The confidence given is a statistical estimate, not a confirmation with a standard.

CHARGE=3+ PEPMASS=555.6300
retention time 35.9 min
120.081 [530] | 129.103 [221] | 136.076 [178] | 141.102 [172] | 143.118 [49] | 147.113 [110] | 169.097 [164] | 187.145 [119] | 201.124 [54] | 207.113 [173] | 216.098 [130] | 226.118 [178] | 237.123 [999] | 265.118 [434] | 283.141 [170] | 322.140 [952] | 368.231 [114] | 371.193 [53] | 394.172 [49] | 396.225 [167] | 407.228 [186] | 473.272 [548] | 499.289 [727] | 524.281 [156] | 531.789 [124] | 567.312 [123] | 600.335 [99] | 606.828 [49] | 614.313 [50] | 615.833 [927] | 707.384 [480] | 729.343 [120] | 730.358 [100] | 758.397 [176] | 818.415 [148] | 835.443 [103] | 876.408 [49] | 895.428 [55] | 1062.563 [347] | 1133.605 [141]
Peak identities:
129.103 → y1-H2O+
136.076 → imm. Y
141.102 → PA-CO internal
147.113 → y1+
169.097 → PA internal
226.118 → QP internal
237.123 → a2+
265.118 → b2+
283.141 → PAGG internal
322.140 → b3+
396.225 → GIQP internal
473.272 → y4+
524.281 → PAGGIQ internal
531.789 → y10++
567.312 → y11++
606.828 → y12-H2O++
615.833 → y12++
707.384 → y6+
818.415 → y7-NH3+
835.443 → y7+
1062.563 → y10+
1133.605 → y11+
Best hit: TYGLPAGGIQPHPQTK
How sure: 99%
PTMs: none; Precursor mass error: -0.0 ppm; Bonds covered: 9 of 15; Protein match: CD2-associated protein (CD2AP, Q9Y5K6); Location: 87-102; Observed mass: 1663.868 Da; Stretches of unproven order: T1-Y2, G7-I9, P11-H12, P13-T15

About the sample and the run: The specimen is from Homo sapiens. These are HCD spectra.